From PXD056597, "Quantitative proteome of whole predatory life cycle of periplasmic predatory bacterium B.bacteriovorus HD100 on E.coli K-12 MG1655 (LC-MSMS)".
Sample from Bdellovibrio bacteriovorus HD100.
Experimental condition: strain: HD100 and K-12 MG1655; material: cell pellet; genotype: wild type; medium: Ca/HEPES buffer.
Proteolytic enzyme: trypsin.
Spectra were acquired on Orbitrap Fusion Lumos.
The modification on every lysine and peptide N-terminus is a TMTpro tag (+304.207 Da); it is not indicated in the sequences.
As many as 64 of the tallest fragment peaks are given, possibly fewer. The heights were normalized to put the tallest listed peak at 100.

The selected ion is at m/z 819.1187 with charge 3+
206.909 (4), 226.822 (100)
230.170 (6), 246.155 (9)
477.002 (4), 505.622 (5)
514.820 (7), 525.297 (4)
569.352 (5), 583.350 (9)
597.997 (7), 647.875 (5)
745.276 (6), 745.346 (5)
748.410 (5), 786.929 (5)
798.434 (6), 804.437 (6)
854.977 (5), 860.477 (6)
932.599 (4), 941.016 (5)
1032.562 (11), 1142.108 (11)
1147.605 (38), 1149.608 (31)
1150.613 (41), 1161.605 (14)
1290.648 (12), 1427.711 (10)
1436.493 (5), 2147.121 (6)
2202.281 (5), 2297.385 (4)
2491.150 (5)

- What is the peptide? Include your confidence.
  GYAKHEEATLTAVTEAR - 0.99

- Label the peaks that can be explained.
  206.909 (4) unassigned, 226.822 (100) unassigned
230.170 (6) unassigned, 246.155 (9) y2
477.002 (4) unassigned, 505.622 (5) unassigned
514.820 (7) b4^2+, 525.297 (4) b2
569.352 (5) unassigned, 583.350 (9) b5^2+
597.997 (7) unassigned, 647.875 (5) b6^2+
745.276 (6) unassigned, 745.346 (5) unassigned
748.410 (5) unassigned, 786.929 (5) unassigned
798.434 (6) b9^2+, 804.437 (6) unassigned
854.977 (5) b10^2+, 860.477 (6) y8
932.599 (4) unassigned, 941.016 (5) b12^2+
1032.562 (11) y10, 1142.108 (11) unassigned
1147.605 (38) unassigned, 1149.608 (31) unassigned
1150.613 (41) unassigned, 1161.605 (14) y11
1290.648 (12) y12, 1427.711 (10) y13
1436.493 (5) unassigned, 2147.121 (6) unassigned
2202.281 (5) unassigned, 2297.385 (4) unassigned
2491.150 (5) unassigned